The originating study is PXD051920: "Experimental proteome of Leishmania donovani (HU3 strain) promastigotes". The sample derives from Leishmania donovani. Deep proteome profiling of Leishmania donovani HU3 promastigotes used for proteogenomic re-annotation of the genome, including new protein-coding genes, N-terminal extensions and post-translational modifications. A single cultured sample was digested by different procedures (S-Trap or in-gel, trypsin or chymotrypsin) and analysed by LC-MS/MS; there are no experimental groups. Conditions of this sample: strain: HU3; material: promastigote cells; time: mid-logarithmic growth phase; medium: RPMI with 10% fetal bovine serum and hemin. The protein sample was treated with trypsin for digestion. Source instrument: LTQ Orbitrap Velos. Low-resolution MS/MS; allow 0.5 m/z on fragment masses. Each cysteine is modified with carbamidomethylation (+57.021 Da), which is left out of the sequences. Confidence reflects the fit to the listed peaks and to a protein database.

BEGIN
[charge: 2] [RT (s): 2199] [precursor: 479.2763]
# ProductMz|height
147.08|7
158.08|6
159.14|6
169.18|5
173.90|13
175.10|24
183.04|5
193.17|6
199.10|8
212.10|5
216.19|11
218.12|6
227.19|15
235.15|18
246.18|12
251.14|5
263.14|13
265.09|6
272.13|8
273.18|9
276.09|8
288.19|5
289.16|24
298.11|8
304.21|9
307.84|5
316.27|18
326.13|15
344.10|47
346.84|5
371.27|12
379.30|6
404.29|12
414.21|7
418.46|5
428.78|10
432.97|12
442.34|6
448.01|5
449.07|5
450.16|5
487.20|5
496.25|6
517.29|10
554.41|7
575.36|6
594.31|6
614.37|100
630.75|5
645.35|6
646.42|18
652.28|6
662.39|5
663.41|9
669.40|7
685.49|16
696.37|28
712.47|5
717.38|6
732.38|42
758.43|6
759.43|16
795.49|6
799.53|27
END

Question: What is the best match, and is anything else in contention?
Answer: GTNAPIGTVK [confident]

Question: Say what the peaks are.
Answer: 147.08 y1, 246.18 y2, 404.29 y4, 517.29 y5, 614.37 y6, 685.49 y7, 799.53 y8, 159.14 b2, 273.18 b3, 344.10 b4, 554.41 b6, 712.47 b8, 326.13 b4-H2O, 594.31 b7-NH3, 316.27 a4